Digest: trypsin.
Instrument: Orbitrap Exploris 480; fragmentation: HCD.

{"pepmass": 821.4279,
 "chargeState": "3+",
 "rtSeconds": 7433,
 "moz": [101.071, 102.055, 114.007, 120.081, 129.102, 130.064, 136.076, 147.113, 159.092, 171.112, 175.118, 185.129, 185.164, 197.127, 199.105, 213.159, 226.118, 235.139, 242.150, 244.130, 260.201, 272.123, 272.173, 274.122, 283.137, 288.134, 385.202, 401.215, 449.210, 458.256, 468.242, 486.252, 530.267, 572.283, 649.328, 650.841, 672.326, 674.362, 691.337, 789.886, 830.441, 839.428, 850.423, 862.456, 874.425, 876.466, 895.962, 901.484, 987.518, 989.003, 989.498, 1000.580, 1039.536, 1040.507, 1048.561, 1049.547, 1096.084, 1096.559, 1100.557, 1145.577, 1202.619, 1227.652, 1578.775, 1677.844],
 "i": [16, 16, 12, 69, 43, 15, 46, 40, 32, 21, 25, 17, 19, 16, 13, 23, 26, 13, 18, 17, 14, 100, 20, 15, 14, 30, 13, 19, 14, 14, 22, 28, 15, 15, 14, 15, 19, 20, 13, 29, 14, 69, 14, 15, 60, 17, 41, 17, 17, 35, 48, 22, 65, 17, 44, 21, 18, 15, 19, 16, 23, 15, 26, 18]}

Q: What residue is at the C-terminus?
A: Lysine [K].

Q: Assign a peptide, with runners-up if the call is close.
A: GDVLTWLVDYANDGLRPETSLK, confident

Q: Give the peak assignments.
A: imm. E = 102.055 | y1-H2O = 129.102 | imm. Y = 136.076 | y1 = 147.113 | imm. W = 159.092 | internal-GL = 171.112 | internal-VL-CO = 185.164 | internal-VL = 213.159 | a3 = 244.130 | y2 = 260.201 | b3 = 272.123 | internal-TW = 288.134 | b4 = 385.202 | internal-LTW = 401.215 | b5-H2O = 468.242 | b5 = 486.252 | y12++ = 650.841 | b6 = 672.326 | y6 = 674.362 | y14++ = 789.886 | y15++ = 839.428 | y16++ = 895.962 | y17++ = 989.003 | y17++ 13C = 989.498 | y9 = 1000.580 | y18++ = 1039.536 | y19++ = 1096.084 | y14 = 1578.775 | y15 = 1677.844